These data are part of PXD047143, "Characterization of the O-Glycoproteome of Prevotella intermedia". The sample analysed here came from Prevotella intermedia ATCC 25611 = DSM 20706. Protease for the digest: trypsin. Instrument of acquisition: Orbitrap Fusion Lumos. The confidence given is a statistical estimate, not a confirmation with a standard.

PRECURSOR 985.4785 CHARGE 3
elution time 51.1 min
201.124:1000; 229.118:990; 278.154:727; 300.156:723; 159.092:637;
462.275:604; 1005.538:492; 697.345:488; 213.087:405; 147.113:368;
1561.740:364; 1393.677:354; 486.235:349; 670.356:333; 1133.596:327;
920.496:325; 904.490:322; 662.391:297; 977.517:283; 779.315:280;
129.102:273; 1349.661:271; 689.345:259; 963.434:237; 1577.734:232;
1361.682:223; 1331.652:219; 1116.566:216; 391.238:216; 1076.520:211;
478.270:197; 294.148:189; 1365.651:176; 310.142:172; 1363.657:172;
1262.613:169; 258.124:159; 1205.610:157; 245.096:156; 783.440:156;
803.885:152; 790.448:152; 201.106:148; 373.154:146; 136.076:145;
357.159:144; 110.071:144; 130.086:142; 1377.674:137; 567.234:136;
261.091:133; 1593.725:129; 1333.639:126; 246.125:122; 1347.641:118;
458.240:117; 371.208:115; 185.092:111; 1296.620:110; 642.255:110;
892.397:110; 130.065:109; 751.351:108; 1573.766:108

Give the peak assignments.
a(2) = 201.124; b(2) = 229.118; y(2) = 278.154; b(3) = 300.156; imm(W) = 159.092; y(4) = 462.275; y(9) = 1005.538; PD internal = 213.087; y(1) = 147.113; b(4) = 486.235; b(6) = 670.356; y(10) = 1133.596; b(8) = 920.496; y(8) = 904.490; y(6) = 662.391; b(9) = 977.517; y(1)-H2O = 129.102; y(12) 2+ = 689.345; b(15) = 1577.734; y(25)-CH4SO 2+ = 1331.652; y(10)-NH3 = 1116.566; y(3) = 391.238; b(13) = 1365.651; PDP internal = 310.142; y(25) 2+ = 1363.657; y(11)-H2O = 1262.613; AW internal = 258.124; PM[Oxidation] internal = 245.096; b(7) = 783.440; y(7) = 790.448; PM[Oxidation]Q internal = 373.154; imm(H) = 110.071; y(1)-NH3 = 130.086; y(12) = 1377.674; b(13)-H2O = 1347.641; a(4) = 458.240; LAW internal = 371.208; SP internal = 185.092

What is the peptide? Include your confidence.
DLAWIALHGPM[Oxidation]GSPDPM[Oxidation]QTNQSIAIMK
Match probability: 0.90
Could also be: DLAWIALHGPMGSPDP[Oxidation]M[Oxidation]QTNQSIAIMK [0.10]

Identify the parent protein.
CARDB domain-containing protein (PIOMA14_I_1237, A0A0S3UJS1), residues 375 to 401; it is shared, with other genes numbering 10.

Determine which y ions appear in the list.
y1, y2, y3, y4, y6, y7, y8, y9, y10, y12 and y25.

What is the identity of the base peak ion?
Peak m/z 201.124 -> a(2): the first 2 residues (DL), charge 1+, minus CO.